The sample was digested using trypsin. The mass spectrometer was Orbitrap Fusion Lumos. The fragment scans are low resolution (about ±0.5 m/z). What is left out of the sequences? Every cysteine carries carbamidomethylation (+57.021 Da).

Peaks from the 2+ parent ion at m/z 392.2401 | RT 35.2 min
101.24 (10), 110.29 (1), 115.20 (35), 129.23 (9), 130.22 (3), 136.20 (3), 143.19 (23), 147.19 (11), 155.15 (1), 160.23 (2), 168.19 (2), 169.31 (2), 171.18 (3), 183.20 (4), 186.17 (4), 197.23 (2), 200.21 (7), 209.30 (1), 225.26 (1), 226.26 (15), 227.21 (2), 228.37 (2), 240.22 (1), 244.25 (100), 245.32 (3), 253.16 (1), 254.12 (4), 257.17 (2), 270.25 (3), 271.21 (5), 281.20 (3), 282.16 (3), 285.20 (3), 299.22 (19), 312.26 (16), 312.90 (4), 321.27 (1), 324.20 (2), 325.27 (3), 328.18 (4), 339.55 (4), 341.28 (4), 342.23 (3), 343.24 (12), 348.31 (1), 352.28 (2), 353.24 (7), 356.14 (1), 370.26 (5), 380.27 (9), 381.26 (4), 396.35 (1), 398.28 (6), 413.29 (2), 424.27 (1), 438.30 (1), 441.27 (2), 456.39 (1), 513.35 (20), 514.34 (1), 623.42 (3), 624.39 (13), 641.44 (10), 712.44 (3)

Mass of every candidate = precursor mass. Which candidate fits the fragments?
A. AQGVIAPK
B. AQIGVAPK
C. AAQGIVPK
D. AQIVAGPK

Result: C, AAQGIVPK. Matched b and y ions per candidate: 6 for A, 6 for B, 14 for C and 6 for D.

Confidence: 99%
Fragment ions:
| m/z | ion |
|---|---|
| 147.19 | y1 |
| 244.25 | y2 |
| 343.24 | y3 |
| 513.35 | y5 |
| 257.17 | y5²⁺ |
| 641.44 | y6 |
| 712.44 | y7 |
| 143.19 | b2 |
| 271.21 | b3 |
| 328.18 | b4 |
| 129.23 | y1-H2O |
| 226.26 | y2-H2O |
| 325.27 | y3-H2O |
| 623.42 | y6-H2O |
| 624.39 | y6-NH3 |
| 254.12 | b3-NH3 |
| 115.20 | a2 |
| 514.34 | y5 iso1 |